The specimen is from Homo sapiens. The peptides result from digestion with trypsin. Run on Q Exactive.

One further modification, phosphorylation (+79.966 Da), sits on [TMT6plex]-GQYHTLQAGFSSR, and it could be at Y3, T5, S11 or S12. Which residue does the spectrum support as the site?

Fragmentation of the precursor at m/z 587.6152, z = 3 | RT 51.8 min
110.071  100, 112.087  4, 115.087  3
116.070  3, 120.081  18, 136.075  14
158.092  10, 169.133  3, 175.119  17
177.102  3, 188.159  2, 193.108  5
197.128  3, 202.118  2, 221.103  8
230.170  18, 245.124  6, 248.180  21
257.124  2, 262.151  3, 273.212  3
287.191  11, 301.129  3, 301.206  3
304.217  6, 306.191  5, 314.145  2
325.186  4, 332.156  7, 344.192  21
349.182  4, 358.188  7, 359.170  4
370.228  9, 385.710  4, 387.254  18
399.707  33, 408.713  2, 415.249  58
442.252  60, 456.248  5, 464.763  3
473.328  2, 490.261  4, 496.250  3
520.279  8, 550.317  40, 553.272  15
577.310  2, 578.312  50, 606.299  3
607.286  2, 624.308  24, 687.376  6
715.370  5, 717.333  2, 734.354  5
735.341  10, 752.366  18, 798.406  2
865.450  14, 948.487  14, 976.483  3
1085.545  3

T5 is the modified position, so the peptide reads [TMT6plex]-GQYHT[Phospho]LQAGFSSR. Supporting ion data: b4^2 at 358.188, b3 at 578.312 and b4 at 715.370. Fit: T5, not Y3. It is T5, and not S11, that fits y5 at 553.272, y6 at 624.308 and y7 at 752.366. Ion evidence (y5 at 553.272, y6 at 624.308 and y7 at 752.366) fits T5, not S12.

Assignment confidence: 99%
Annotated peaks: [(110.07, "imm. H"), (415.25, "b2"), (578.31, "b3"), (550.32, "a3"), (399.71, "b5-H3PO4^2"), (624.31, "y6"), (120.08, "imm. F"), (752.37, "y7"), (387.25, "a2"), (230.17, "intact tag"), (175.12, "y1"), (553.27, "y5"), (948.49, "y9-H3PO4"), (865.45, "y8"), (136.08, "imm. Y"), (287.19, "b1"), (158.09, "y1-NH3"), (735.34, "y7-NH3"), (520.28, "b7-H3PO4^2"), (358.19, "b4^2"), (332.16, "y3-NH3"), (687.38, "a4"), (245.12, "y2-NH3"), (715.37, "b4"), (456.25, "b6-H3PO4^2"), (734.35, "y7-H2O"), (349.18, "y3"), (112.09, "imm. R-NH3"), (1085.55, "y10-H3PO4"), (262.15, "y2"), (301.13, "YH internal"), (496.25, "y4"), (606.30, "y6-H2O"), (257.12, "QAG internal"), (607.29, "y6-NH3"), (798.41, "b5-H3PO4")]